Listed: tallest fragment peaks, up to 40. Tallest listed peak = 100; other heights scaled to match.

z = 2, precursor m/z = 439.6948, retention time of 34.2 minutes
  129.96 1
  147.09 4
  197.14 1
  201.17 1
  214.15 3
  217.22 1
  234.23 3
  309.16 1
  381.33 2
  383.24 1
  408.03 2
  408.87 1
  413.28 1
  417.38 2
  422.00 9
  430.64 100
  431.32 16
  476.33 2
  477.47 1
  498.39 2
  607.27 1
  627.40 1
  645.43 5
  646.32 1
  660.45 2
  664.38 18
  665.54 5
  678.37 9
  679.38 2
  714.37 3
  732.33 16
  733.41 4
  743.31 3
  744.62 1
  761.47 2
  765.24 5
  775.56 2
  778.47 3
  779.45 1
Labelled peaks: {"y1": 147.09, "y2": 234.23, "y5": 678.37, "y6": 765.24, "b4": 498.39, "b5": 645.43, "b6": 732.33, "b6-H2O": 714.37, "precursor-H2O^2": 430.64, "b5+i": 646.32, "y5+i": 679.38, "b6+i": 733.41}
Peptide: LSC[Carbamidomethyl]HFSQ
How sure: secure, 98%
Mods: carbamidomethylation on C3 | Formula: C37H55N11O12S | Precursor error: -0.2 ppm | Bonds covered: 5 of 6 | Measured neutral mass: 877.375 Da | Peptide ends: one end was not made by the enzyme | Order not shown by the fragments: C3-H4

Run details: Taxon: Oncorhynchus mykiss. The study measures proteome changes in rainbow trout eggs across the oocyte-to-zygote transition using label-free quantification. Eggs from six females were sampled unfertilized and at 50 min, 200 min and 15 h after fertilization. Recorded for this sample: material: egg; extract: 1% SDS lysate, in-gel trypsin digest. The proteins underwent trypsin digestion. MS/MS on LTQ Orbitrap Elite, fragmentation by CID. Fragment m/z values are accurate only to about 0.5.